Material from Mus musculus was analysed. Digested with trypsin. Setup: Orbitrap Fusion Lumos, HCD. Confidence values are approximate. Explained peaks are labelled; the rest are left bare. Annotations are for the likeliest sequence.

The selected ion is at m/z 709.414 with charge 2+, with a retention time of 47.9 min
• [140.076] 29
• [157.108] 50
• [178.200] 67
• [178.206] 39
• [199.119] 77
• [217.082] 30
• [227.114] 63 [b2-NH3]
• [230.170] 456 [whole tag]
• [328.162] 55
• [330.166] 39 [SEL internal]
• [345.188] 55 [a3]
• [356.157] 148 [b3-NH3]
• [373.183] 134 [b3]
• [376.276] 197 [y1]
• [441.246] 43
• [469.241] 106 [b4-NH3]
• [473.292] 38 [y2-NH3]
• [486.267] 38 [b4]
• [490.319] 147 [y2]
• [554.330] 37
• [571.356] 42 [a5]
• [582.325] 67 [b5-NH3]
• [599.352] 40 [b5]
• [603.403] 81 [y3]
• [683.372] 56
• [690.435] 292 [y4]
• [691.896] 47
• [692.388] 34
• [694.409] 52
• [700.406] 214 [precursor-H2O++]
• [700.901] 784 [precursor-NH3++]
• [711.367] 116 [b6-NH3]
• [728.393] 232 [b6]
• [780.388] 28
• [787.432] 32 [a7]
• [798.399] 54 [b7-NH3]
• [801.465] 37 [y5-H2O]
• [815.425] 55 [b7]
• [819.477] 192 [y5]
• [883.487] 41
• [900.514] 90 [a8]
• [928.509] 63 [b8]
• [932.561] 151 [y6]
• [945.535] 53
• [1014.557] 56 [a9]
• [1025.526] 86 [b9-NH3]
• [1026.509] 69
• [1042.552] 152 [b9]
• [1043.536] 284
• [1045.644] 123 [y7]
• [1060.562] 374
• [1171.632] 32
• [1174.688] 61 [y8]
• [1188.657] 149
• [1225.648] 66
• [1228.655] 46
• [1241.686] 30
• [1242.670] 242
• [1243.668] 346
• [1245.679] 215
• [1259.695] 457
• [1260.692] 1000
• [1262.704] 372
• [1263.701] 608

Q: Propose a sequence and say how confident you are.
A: RSELLESLNK(+229.16)
Match probability: 0.99
Close rivals: n/a

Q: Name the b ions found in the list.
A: b3, b4, b5, b6, b7, b8 and b9.